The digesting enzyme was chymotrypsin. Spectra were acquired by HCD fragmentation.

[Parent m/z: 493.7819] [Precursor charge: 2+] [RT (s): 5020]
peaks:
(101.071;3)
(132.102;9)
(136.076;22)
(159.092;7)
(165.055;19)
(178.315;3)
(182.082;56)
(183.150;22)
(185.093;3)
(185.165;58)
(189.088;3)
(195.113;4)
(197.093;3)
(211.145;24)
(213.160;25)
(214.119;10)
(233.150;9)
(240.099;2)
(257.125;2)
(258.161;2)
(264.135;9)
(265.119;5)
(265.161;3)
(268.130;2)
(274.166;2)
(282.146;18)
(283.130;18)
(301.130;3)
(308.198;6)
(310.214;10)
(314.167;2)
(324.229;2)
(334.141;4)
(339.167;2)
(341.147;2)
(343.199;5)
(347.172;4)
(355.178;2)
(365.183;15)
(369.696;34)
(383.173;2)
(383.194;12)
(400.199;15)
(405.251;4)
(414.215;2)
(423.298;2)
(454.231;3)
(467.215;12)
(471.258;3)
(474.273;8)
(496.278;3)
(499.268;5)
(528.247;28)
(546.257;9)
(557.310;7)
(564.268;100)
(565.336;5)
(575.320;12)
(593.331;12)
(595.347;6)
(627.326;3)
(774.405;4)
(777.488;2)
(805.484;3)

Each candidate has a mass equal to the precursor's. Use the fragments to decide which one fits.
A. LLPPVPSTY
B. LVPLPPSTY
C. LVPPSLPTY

Candidate B, LVPLPPSTY. Totals of matched b and y ions: 5 for A, 9 for B and 6 for C.

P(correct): 99%
Interpreted peaks:
y1 182.082
y2 283.130
y4 467.215
y5 564.268
y7 774.405
b2 213.160
b3 310.214
b4 423.298
b8 805.484
y2-H2O 265.119
y5-H2O 546.257
a2 185.165
a8 777.488
int PL-CO 183.150
int PS 185.093
int ST 189.088
int PP 195.113
int PL 211.145
int PPS-H2O 264.135
int PPS 282.146
int PLP 308.198
int PPST 383.194
int PLPP 405.251
int PLPPST 593.331
Imm-Y 136.076